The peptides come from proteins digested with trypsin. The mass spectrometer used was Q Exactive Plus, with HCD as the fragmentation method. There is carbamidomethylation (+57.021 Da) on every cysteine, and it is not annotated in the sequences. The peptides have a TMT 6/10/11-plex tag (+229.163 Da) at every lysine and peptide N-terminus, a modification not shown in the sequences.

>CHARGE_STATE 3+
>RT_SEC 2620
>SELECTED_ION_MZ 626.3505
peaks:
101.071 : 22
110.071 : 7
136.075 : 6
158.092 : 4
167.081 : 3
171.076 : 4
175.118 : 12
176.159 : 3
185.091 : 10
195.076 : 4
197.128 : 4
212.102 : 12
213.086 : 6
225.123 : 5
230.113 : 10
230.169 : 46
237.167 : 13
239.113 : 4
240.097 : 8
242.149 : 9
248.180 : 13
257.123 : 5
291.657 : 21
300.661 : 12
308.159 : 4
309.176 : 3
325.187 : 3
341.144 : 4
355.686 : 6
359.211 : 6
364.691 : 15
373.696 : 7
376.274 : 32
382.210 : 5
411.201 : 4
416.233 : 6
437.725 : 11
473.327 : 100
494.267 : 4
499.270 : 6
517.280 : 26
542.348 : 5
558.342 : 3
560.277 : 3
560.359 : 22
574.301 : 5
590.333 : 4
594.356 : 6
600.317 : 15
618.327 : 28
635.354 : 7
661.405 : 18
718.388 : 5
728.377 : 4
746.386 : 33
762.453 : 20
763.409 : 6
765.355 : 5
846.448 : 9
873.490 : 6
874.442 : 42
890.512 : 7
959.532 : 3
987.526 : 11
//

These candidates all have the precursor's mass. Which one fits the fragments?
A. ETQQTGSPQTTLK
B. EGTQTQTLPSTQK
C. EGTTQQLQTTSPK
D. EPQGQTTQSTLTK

Answer: C

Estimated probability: 0.99
Assignments:
y1 376.274
y2 473.327
y2++ 237.167
y3 560.359
y4 661.405
y5 762.453
y6 890.512
b1 359.211
b2 416.233
b3 517.280
b4 618.327
b5 746.386
b6 874.442
b7 987.526
y3-H2O 542.348
y6-NH3 873.490
b3-H2O 499.270
b4-H2O 600.317
b5-H2O 728.377
a4 590.333
a5 718.388
a6 846.448
a7 959.532
int SP-H2O 167.081
int SP 185.091
int TQ-H2O 212.102
int TQ 230.113
int QL 242.149
int QQ 257.123
immonium Q 101.071
intact tag 230.169